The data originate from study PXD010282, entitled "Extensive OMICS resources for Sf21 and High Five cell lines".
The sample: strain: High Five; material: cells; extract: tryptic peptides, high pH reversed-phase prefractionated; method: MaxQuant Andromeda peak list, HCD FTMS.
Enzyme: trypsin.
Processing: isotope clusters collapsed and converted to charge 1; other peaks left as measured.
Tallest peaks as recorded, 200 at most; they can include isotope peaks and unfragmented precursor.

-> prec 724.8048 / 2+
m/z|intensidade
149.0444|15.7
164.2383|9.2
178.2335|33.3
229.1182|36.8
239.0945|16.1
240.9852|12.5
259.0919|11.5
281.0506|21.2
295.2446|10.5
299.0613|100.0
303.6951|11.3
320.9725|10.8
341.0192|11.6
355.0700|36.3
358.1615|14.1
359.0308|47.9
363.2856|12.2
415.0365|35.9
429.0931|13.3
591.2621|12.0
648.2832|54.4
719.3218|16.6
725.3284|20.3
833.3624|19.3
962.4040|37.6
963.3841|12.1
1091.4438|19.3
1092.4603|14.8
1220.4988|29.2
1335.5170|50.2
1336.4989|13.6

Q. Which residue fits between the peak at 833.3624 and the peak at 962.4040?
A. The match is glutamate (E): gap 129.0416, residue mass 129.0426.

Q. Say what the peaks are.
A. y6 (648.2832), y12 (1335.5170), y9 (962.4040), b2 (229.1182), y11 (1220.4988), y10 (1091.4438), y8 (833.3624), y7 (719.3218), b3 (358.1615), y5 (591.2621)

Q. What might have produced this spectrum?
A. IDEEENAGGEEEK - 0.99

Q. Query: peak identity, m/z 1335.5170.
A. At m/z 1335.5170 the ion is y12, which denotes the last 12 residues (DEEENAGGEEEK), charge 1+.

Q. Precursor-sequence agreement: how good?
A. Theoretical m/z 724.8048; mass error 0.0 ppm.

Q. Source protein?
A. Density-regulated protein (LOC118268748, A0A2H1V3F2, Spodoptera frugiperda), residues 59 to 71 (shared; other genes: 1).

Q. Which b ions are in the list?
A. b2 and b3.